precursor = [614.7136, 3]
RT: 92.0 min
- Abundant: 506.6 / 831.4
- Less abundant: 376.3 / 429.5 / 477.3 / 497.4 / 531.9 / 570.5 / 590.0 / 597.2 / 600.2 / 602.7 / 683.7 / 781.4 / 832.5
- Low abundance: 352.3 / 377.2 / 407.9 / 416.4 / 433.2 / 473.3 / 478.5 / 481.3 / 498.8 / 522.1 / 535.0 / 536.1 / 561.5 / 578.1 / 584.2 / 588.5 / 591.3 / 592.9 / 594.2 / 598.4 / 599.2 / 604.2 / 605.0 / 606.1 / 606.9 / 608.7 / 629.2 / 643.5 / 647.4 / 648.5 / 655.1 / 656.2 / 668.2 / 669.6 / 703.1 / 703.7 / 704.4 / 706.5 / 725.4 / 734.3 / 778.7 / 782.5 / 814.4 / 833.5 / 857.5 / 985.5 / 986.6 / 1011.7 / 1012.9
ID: [TMT6plex]-FNVIQPGPIK[Acetyl]TK[TMT6plex]
Est. probability: 99%
Monoisotopic mass: 1841.1181 Da | Error: +0.5 ppm | Matched intensity: 52% | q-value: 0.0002 | Protein match: 2,4-dienoyl-CoA reductase [(3E)-enoyl-CoA-producing], mitochondrial (DECR1, Q16698) | Location: 235-246 | Order not fixed by the main ion series: F1-I4, P6-G7, P8-I9
Interpreted peaks:
m/z 506.6: y7++
m/z 831.4: b5
m/z 832.5: b5 iso1
m/z 683.7: b10++
m/z 477.3: y2
m/z 497.4: y7-H2O++
m/z 429.5: y5++
m/z 376.3: y1
m/z 570.5: y8++
m/z 647.4: y3
m/z 1011.7: y7
m/z 857.5: y5
m/z 985.5: b7
m/z 648.5: y3 iso1
m/z 814.4: b5-NH3

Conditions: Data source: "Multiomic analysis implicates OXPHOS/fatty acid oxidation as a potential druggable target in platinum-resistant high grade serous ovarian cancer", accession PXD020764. Sample organism: Homo sapiens. Recorded for this sample: material: cells; health: high grade serous ovarian cancer; extract: acetyl-lysine peptide enrichment (acetylome); multiplexed conditions: cell line pairs (platinum-sensitive and resistant), carboplatin 8 h, 24 h or vehicle, plus bridge channel. The enzyme used for digestion was trypsin. The instrument was Orbitrap Fusion, and the fragmentation method was CID. Fragment m/z values are accurate only to about 0.5.